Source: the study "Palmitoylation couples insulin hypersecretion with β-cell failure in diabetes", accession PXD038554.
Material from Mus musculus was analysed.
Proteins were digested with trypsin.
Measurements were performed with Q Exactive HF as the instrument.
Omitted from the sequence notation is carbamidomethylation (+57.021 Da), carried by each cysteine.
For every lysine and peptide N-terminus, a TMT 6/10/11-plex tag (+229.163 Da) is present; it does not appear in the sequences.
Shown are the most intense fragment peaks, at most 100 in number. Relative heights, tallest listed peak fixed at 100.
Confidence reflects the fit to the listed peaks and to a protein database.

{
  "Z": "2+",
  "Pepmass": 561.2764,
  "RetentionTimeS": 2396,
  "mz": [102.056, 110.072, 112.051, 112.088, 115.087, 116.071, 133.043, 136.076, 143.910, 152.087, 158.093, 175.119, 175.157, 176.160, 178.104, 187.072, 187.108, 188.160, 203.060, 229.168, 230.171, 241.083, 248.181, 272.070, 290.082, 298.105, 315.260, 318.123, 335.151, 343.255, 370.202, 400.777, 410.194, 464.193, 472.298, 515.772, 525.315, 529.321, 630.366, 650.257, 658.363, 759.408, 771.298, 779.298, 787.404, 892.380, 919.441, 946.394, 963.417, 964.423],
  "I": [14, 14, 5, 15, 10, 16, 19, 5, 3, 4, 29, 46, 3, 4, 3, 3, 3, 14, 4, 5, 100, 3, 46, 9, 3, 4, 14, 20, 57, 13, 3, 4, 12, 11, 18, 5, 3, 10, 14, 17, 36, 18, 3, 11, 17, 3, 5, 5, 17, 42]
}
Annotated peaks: y1 +R (175.119); y2 +C (335.151); y5 +DEA (650.257); y6 +E (779.298); b1 +L (343.255); b2 +E (472.298); b5 +DEA (787.404); y1-NH3 (158.093); y2-NH3 (318.123); a1 (315.260); a5 (759.408); imm(E) (102.056); imm(R-NH3) (112.088); imm(C(cam)) (133.043); cleaved tag (230.171)
Peptide: LEDEACR
ID confidence: uncertain, 60%
Next best: LEDAECR (outside chance, 25%)
Two adjacent residues could be the other way round.
Precursor neutral mass: 1120.538 Da